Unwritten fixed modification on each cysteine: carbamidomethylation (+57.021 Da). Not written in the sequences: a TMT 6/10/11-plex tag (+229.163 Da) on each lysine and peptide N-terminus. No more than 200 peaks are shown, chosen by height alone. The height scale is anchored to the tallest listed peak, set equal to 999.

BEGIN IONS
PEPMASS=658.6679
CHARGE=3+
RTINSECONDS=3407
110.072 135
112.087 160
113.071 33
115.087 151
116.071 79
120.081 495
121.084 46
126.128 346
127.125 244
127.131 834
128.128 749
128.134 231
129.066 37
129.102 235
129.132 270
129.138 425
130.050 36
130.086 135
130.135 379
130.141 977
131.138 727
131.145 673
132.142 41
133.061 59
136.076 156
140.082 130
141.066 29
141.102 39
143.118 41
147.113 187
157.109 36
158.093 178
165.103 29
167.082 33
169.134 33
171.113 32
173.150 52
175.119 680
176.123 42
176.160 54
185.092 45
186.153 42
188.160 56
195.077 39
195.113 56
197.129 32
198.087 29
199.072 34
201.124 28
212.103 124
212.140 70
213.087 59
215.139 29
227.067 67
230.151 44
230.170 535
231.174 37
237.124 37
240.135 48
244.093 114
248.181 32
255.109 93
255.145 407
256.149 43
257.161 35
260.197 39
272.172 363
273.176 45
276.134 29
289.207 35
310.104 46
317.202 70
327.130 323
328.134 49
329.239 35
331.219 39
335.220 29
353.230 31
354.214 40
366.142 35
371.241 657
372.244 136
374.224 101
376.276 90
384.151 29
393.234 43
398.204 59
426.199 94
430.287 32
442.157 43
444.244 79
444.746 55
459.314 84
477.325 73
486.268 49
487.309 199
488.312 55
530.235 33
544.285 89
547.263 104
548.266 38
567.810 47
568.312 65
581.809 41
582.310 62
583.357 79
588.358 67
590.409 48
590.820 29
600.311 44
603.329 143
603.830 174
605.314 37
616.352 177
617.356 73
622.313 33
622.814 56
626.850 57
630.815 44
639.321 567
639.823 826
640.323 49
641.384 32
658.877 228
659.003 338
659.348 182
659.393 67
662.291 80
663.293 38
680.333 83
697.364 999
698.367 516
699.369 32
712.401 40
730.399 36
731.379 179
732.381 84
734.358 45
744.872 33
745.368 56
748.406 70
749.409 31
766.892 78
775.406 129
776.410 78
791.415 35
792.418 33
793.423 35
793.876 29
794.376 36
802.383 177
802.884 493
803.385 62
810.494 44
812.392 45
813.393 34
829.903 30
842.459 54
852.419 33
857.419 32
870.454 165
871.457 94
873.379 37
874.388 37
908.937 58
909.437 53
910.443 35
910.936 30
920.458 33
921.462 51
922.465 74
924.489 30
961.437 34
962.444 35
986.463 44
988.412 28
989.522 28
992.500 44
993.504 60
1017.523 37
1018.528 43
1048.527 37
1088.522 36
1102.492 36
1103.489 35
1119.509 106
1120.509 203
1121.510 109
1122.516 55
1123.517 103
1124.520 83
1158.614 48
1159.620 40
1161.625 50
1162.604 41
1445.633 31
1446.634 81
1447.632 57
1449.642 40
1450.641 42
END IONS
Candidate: SGLEDRFQDPNDVPR
Conf.: secure
Mods: only the fixed ones; Formula: C81[13C]4H133N24[15N]O29; Mass error: +0.7 ppm; Share of listed intensity explained: 67%; Cleavages seen: 13 of 14; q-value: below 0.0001; Protein match: RE54691p (Dmel\CG3803, Q9W1F5); Location: 182-196; Species: Drosophila melanogaster; Precursor neutral mass: 1972.982 Da; Stretches of unproven order: F7-Q8
Annotated peaks: 175.12: y1, 272.17: y2, 371.24: y3, 486.27: y4, 600.31: y5, 697.36: y6, 812.39: y7, 622.31: y10²⁺, 317.20: b1, 374.22: b2, 487.31: b3, 616.35: b4, 731.38: b5, 444.24: b6²⁺, 1162.60: b8, 581.81: b8²⁺, 639.32: b9²⁺, 744.87: b11²⁺, 802.38: b12²⁺, 157.11: y1-H2O, 158.09: y1-NH3, 255.15: y2-NH3, 353.23: y3-H2O, 354.21: y3-NH3, 680.33: y6-NH3, 794.38: y7-H2O, 870.45: b6-NH3, 1017.52: b7-NH3, 793.88: b12-NH3²⁺, 289.21: a1, 459.31: a3, 588.36: a4, 143.12: int GL-CO, 169.13: int VP-CO, 171.11: int GL, 185.09: int DP-CO, 197.13: int VP, 212.10: int PN, 213.09: int DP, 244.09: int QD, 276.13: int FQ, 327.13: int DPN, 426.20: int PNDV, 442.16: int DPND, 547.26: int DRFQ, 112.09: R-NH3 immonium, 120.08: F immonium, 230.17: intact tag, 126.13: tag reporter, 127.13: tag reporter, 127.13: tag reporter, 128.13: tag reporter, 128.13: tag reporter, 129.13: tag reporter, 129.14: tag reporter, 130.14: tag reporter, 130.14: tag reporter, 131.14: tag reporter, 131.15: tag reporter, 121.08: F immonium+i, 132.14: tag reporter+i, 176.12: y1+i, 231.17: intact tag+i, 256.15: y2-NH3+i, 273.18: y2+i, 328.13: int DPN+i, 372.24: y3+i, 444.75: b6²⁺+i, 488.31: b3+i, 548.27: int DRFQ+i, 617.36: b4+i, 639.82: b9²⁺+i, 640.32: b9²⁺+2i, 698.37: y6+i, 699.37: y6+2i, 732.38: b5+i, 745.37: b11²⁺+i, 813.39: y7+i, 871.46: b6-NH3+i, 1018.53: b7-NH3+i

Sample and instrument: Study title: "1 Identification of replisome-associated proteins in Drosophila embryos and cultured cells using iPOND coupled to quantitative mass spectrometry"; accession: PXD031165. Origin (species): Drosophila melanogaster. Recorded for this sample: extract: iPOND streptavidin pull-down of EdU-labelled nascent chromatin; multiplexed conditions: EdU pulse and thymidine chase replicates. The sample was digested using trypsin. Method used for fragmentation: HCD.